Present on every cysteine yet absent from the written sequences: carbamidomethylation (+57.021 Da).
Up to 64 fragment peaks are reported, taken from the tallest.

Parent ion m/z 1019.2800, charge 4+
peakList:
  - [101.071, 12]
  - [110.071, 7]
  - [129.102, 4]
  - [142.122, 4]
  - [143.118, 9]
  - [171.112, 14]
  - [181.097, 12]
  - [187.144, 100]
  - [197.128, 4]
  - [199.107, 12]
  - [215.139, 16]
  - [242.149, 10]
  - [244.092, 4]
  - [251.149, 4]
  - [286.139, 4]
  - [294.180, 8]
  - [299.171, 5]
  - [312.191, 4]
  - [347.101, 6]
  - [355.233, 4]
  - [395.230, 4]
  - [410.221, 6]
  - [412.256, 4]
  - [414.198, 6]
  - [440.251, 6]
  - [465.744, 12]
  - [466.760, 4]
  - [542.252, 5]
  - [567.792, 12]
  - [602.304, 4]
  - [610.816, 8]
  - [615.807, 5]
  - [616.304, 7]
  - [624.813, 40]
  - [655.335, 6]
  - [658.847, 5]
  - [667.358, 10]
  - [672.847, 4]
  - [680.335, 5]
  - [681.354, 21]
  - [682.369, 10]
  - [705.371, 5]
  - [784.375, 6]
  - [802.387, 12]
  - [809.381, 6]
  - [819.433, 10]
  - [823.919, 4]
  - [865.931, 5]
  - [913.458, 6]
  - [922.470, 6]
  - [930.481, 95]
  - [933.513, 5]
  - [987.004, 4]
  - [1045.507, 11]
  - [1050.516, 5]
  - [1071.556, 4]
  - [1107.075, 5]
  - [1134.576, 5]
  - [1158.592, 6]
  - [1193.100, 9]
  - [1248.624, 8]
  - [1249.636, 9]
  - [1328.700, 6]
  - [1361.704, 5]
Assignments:
101.071: imm. Q
110.071: imm. H
129.102: y1-H2O
143.118: int. LG-CO
171.112: int. LG
181.097: int. PT-H2O
187.144: a2
197.128: b2-H2O
199.107: int. PT
215.139: b2
242.149: int. LQ
244.092: int. GDA
251.149: int. LH
286.139: int. LGD
294.180: b3-H2O
299.171: int. GLQ
312.191: b3
347.101: int. CEG
355.233: int. LQL
395.230: b4-H2O
412.256: int. GLQL
440.251: int. PTLQ
465.744: y7++
542.252: int. PQCR
655.335: int. PQCRL
705.371: y5
784.375: int. PQCRLE
809.381: y13++
865.931: y14++
913.458: y7-NH3
922.470: y15++
930.481: y7
1045.507: y8
1071.556: y18++
1107.075: y19++
1158.592: y9
1193.100: y21++
1249.636: y22++
1328.700: y11
Proposed peptides: {"TLPTLQELHLSDNLLGDAGLQLLCEGLLDPQCRLEK picked at isotope +1": "45%", "TLPTLQELHLSDN[Deamidated]LLGDAGLQLLCEGLLDPQCRLEK": "30%", "TLPTLQ[Deamidated]ELHLSDNLLGDAGLQLLCEGLLDPQCRLEK": "15%"}
Protein match: Ribonuclease inhibitor (RNH1, P13489) | Residues: 111-146 | Taxon: Homo sapiens

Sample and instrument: Sampled organism(s): Homo sapiens. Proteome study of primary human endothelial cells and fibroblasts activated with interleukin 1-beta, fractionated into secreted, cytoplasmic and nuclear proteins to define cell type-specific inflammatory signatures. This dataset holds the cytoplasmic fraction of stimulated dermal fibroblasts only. Recorded for this sample: material: primary fibroblasts; treatment: interleukin 1-beta; extract: cytoplasmic fraction; method: Q Exactive, data-dependent, label-free. Cleavage enzyme: trypsin. Fragmentation mode: HCD.